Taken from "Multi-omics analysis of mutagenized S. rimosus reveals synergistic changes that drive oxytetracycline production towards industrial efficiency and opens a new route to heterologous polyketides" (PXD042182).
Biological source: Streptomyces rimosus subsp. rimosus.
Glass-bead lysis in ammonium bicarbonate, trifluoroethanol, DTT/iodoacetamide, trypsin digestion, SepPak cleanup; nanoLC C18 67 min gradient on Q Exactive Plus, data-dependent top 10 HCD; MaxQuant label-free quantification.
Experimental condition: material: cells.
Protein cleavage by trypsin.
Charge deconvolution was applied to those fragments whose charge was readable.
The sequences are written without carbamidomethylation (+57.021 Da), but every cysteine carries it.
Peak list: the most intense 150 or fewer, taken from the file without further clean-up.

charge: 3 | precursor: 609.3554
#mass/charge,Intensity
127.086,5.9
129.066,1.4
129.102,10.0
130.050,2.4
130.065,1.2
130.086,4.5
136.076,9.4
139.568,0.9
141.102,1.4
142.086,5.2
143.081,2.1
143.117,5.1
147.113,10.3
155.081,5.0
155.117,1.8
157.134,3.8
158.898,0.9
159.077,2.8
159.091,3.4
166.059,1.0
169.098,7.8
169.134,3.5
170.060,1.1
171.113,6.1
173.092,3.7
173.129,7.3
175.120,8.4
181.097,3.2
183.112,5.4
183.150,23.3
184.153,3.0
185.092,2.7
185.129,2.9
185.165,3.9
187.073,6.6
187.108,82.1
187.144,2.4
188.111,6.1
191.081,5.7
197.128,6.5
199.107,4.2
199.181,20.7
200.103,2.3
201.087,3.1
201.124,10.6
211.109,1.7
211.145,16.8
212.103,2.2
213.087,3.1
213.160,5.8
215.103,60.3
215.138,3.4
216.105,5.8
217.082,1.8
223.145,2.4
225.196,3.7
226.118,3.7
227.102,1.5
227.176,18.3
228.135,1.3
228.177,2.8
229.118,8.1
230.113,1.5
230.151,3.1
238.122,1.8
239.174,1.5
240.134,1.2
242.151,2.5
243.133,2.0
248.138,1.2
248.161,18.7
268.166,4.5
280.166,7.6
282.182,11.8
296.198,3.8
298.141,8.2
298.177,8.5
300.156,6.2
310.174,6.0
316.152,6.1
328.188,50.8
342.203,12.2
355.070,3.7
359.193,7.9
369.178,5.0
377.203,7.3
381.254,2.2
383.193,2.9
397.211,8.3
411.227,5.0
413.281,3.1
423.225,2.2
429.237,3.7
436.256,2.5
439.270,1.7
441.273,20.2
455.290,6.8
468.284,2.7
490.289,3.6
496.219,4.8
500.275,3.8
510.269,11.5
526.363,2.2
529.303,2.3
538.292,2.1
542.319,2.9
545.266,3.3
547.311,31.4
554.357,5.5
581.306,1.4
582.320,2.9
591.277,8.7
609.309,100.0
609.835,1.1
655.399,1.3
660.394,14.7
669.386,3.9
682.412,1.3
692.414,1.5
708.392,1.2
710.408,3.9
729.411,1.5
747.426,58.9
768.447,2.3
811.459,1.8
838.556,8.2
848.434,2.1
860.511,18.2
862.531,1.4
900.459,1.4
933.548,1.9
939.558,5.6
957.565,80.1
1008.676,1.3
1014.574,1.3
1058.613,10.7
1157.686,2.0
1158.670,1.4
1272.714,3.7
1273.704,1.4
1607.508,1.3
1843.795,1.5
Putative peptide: DVLLLDVTPLSLGIETK
Chance of being right: 99%
Monoisotopic mass: 1825.0448 Da
Precursor error: -0.3 ppm
Bond coverage: 15 of 16
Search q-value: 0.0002
Peak assignments: 129.10 [y_1-H2O]; 130.09 [y_1-NH3]; 143.12 [int LG-CO]; 147.11 [y_1]; 171.11 [int LG]; 173.13 [int VT-CO]; 181.10 [int TP-H2O]; 183.11 [int VT-H2O]; 183.15 [int PL-CO]; 184.15 [int PL-CO 13C]; 185.17 [int VL-CO]; 187.11 [a_2]; 188.11 [a_2 13C]; 199.11 [int TP]; 199.18 [int LL-CO]; 201.12 [int VT]; 211.15 [int PL]; 213.16 [int VL]; 215.10 [b_2]; 215.14 [int IE-CO]; 216.11 [b_2 13C]; 227.18 [int LL]; 228.18 [int LL 13C]; 229.12 [int LD]; 230.15 [y_2-H2O]; 243.13 [int IE]; 248.16 [y_2]; 280.17 [int VTP-H2O]; 298.14 [int DVT-H2O]; 298.18 [int VTP]; 300.16 [int GIE]; 310.17 [b_3-H2O]; 316.15 [int DVT]; 328.19 [b_3]; 342.20 [int LLD]; 359.19 [y_3-H2O]; 377.20 [y_3]; 429.24 [int LDVT]; 441.27 [b_4]; 455.29 [int LLLD]; 468.28 [int PLSLG]; 490.29 [y_4]; 526.36 [a_5]; 529.30 [y_5-H2O]; 547.31 [y_5]; 554.36 [b_5]; 660.39 [y_6]; 669.39 [b_6]; 729.41 [y_7-H2O]; 747.43 [y_7]; 768.45 [b_7]; 860.51 [y_8]; 939.56 [y_9-H2O]; 957.57 [y_9]; 1058.61 [y_10]; 1157.69 [y_11]; 1272.71 [y_12]